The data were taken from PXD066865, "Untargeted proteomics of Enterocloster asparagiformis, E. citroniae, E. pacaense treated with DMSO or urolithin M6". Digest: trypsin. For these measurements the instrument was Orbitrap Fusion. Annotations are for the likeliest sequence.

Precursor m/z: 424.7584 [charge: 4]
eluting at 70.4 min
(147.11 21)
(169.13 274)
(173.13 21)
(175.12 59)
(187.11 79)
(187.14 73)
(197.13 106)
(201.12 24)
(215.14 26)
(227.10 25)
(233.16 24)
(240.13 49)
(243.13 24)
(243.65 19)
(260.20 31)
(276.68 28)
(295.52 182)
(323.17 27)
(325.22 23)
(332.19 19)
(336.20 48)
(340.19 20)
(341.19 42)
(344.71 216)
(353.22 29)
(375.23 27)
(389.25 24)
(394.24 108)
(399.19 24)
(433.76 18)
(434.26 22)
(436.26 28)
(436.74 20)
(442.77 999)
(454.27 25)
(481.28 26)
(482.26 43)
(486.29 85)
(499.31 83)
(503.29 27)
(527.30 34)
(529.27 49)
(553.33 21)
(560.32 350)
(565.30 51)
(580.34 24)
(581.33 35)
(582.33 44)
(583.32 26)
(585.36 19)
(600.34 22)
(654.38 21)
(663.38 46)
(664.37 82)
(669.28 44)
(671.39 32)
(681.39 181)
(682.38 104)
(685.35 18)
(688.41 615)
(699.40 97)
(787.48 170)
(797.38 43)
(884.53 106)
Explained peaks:
- y(1), 175.12
- y(3), 389.25
- y(4), 503.29
- y(5), 560.32
- y(6), 688.41
- y(6) 2+, 344.71
- y(7), 787.48
- y(7) 2+, 394.24
- y(8), 884.53
- y(8) 2+, 442.77
- y(8) 3+, 295.52
- y(9) 2+, 499.31
- b(6), 699.40
- b(12) 2+, 654.38
- y(6)-NH3, 671.39
- y(6)-NH3 2+, 336.20
- y(8)-H2O 2+, 433.76
- y(8)-NH3 2+, 434.26
- b(2)-NH3, 240.13
- b(3)-NH3, 353.22
- b(4)-H2O, 481.28
- b(4)-NH3, 482.26
- b(5)-H2O, 580.34
- b(5)-NH3, 581.33
- b(6)-H2O, 681.39
- b(6)-NH3, 682.38
- internal-PV-CO, 169.13
- internal-VT-CO, 173.13
- internal-TI-CO, 187.14
- internal-PV, 197.13
- internal-VT, 201.12
- internal-TI, 215.14
- internal-IE, 243.13
- internal-PVK, 325.22
Candidate: QKIEVTIPVKGNTIR (confident)
Elemental formula: C75H134N22O22; Mass error: +0.1 ppm; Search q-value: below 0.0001; Precursor neutral mass: 1695.004 Da; Order not shown by the fragments: Q1-T6, T13-I14